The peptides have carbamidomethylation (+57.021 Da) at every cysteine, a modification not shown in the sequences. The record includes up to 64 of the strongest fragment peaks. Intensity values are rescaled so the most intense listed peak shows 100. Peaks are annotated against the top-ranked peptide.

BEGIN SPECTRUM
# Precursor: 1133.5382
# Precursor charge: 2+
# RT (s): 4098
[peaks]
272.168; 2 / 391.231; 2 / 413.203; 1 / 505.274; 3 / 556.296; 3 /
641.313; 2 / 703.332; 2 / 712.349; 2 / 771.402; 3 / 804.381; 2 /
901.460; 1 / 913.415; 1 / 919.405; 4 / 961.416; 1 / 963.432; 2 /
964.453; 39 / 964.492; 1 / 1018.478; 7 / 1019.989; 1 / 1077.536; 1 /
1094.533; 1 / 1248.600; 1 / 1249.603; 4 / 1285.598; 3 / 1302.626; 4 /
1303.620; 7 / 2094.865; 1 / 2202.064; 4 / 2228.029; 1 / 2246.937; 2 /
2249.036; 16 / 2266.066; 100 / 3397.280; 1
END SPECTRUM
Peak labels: y3+ 391.231; y4+ 505.274; b5+ 556.296; b6+ 703.332; b7+ 804.381; y16++ 913.415; b8+ 919.405; y8+ 964.453; b9+ 1018.478; y9+ 1077.536; y11+ 1248.600; b12-NH3+ 1285.598; b12+ 1302.626; precursor+ 2266.066
Suggested sequence: VEIVDM[Oxidation]TDVNGIPSM[Oxidation]QNPFK
Estimated confidence: 0.99
Modified residues: oxidation on M6 and oxidation on M15 | Formula: C97H156N24O34S2 | Bonds covered: 10 of 19 | Neutral mass: 2265.062 Da | Order not fixed by the main ion series: V1-V4, N10-G11, P13-Q16, P18-K20

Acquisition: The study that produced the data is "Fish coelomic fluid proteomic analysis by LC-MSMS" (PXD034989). Proteolytic enzyme: trypsin. Mass spectrometer used: timsTOF Pro.